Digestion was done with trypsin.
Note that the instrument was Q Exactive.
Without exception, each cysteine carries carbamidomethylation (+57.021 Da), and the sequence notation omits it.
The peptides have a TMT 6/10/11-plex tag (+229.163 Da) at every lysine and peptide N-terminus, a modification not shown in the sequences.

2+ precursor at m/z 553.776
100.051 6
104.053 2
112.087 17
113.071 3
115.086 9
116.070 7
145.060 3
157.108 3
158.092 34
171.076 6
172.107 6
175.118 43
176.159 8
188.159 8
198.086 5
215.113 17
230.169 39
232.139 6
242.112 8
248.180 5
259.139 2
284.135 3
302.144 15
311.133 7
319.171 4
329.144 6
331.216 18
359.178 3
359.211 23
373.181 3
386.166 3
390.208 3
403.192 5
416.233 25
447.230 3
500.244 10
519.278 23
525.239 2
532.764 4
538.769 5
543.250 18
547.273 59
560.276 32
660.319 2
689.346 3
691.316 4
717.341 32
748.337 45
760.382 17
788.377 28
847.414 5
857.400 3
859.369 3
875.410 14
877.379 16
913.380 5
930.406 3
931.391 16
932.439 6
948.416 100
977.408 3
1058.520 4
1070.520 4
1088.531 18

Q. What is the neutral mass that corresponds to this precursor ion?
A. In daltons, 1105.537, from (m/z − 1.00728) × 2.

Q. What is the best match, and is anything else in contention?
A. Q[Deamidated]GMP[Oxidation]GASGR (0.99)

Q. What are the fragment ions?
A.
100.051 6 unassigned
104.053 2 imm(M)
112.087 17 imm(R-NH3)
113.071 3 unassigned
115.086 9 unassigned
116.070 7 unassigned
145.060 3 int. SG
157.108 3 y1-H2O
158.092 34 y1-NH3
171.076 6 int. P[Oxidation]G
172.107 6 unassigned
175.118 43 y1
176.159 8 unassigned
188.159 8 unassigned
198.086 5 unassigned
215.113 17 y2-NH3
230.169 39 whole tag
232.139 6 y2
242.112 8 int. P[Oxidation]GA
248.180 5 unassigned
259.139 2 unassigned
284.135 3 unassigned
302.144 15 y3-NH3
311.133 7 unassigned
319.171 4 y3
329.144 6 int. P[Oxidation]GAS
331.216 18 a1
359.178 3 unassigned
359.211 23 b1
373.181 3 y4-NH3
386.166 3 int. P[Oxidation]GASG
390.208 3 y4
403.192 5 unassigned
416.233 25 b2
447.230 3 y5
500.244 10 unassigned
519.278 23 a3
525.239 2 unassigned
532.764 4 unassigned
538.769 5 unassigned
543.250 18 y6-NH3
547.273 59 b3
560.276 32 y6
660.319 2 b4
689.346 3 a5
691.316 4 y7
717.341 32 b5
748.337 45 y8
760.382 17 a6
788.377 28 b6
847.414 5 a7
857.400 3 b7-H2O
859.369 3 unassigned
875.410 14 b7
877.379 16 unassigned
913.380 5 unassigned
930.406 3 unassigned
931.391 16 unassigned
932.439 6 b8
948.416 100 unassigned
977.408 3 unassigned
1058.520 4 unassigned
1070.520 4 unassigned
1088.531 18 unassigned

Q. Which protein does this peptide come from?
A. Uncharacterized protein (NEMVEDRAFT_v1g204742, A7S046), residues 702 to 710.

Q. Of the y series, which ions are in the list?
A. y1, y2, y3, y4, y5, y6, y7 and y8.

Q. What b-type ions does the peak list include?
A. b1, b2, b3, b4, b5, b6, b7 and b8.

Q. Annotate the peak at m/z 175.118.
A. The ion y1 gives the peak at m/z 175.118; it corresponds to the last residue (R), charge 1+.